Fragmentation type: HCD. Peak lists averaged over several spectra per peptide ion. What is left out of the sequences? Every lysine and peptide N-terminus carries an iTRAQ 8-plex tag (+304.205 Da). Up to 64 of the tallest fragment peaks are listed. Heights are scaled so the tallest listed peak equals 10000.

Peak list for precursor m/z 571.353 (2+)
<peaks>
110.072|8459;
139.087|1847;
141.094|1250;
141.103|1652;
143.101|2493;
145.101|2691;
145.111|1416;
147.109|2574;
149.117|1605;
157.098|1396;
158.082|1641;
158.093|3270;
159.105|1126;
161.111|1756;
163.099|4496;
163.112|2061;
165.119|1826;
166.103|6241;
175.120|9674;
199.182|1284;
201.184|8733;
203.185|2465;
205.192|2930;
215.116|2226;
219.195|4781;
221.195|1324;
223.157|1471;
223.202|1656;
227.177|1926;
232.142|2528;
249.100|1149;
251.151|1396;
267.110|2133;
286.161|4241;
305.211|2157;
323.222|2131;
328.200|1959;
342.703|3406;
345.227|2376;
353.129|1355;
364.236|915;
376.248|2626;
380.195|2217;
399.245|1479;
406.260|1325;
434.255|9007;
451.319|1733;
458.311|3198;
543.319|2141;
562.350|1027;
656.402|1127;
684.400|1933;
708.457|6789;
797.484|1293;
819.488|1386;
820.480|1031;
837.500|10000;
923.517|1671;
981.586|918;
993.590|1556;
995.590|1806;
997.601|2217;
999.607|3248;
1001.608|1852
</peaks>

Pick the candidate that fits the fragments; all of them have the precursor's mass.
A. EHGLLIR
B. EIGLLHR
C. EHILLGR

C, sequence EHILLGR.

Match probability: 99%
Fragment annotation:
110.072: imm(H)
158.093: y1-NH3
175.120: y1
215.116: y2-NH3
232.142: y2
305.211: cleaved tag
328.200: y3-NH3
345.227: y3
364.236: HIL internal
399.245: b4++
406.260: a1
434.255: b1
458.311: y4
543.319: a2
562.350: precursor-H2O++
656.402: a3
684.400: b3
708.457: y6
797.484: b4